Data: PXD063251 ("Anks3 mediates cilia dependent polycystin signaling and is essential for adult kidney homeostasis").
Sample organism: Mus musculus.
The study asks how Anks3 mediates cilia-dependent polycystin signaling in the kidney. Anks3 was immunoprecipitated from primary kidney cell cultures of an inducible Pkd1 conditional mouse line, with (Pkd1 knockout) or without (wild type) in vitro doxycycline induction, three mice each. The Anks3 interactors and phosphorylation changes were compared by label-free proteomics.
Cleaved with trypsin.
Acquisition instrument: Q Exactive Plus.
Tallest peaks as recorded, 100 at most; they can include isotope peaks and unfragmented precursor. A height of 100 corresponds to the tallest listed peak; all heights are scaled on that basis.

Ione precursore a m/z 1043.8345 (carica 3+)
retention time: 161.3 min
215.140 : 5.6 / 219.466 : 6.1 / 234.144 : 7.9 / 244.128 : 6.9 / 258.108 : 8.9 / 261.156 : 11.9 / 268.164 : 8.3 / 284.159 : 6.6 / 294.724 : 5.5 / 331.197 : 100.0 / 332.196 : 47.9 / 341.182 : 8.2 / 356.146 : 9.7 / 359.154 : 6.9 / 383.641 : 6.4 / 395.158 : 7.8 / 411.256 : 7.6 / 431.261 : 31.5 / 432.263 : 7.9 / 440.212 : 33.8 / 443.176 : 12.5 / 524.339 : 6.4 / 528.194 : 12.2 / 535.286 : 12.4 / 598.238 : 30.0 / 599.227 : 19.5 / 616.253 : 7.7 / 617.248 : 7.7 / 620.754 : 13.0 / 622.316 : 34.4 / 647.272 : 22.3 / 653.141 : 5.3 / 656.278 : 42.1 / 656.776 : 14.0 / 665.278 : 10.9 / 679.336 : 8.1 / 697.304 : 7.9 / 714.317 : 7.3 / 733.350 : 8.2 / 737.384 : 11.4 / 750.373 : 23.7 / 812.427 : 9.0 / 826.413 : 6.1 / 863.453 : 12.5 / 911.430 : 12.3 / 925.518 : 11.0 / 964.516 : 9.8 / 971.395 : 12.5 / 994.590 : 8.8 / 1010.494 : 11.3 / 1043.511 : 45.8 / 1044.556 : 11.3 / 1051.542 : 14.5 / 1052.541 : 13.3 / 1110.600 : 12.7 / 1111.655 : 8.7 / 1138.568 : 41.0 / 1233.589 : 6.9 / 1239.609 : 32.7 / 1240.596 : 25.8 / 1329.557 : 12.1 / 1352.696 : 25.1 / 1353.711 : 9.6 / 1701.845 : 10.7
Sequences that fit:
- QETADAPEEWTAVTTFLTSSTLQSGFPSK (confidence 99%)
Modified residues: none
Error: -0.3 ppm
Organism: Mus musculus
Measured neutral mass: 3128.482 Da
What each peak is:
y2 234.144
y3 331.197
y5 535.286
y6 622.316
y7 750.373
y8 863.453
y9 964.516
y10 1051.542
y11 1138.568
y12 1239.609
y13 1352.696
y16 1701.845
b2 258.108
b3 359.154
b6 616.253
b9 971.395
b12 1329.557
y7-NH3 733.350
b5-NH3 528.194
b6-H2O 598.238
b6-NH3 599.227
internal LT 215.140
internal FL 261.156
internal PEE 356.146
y10 13C 1052.541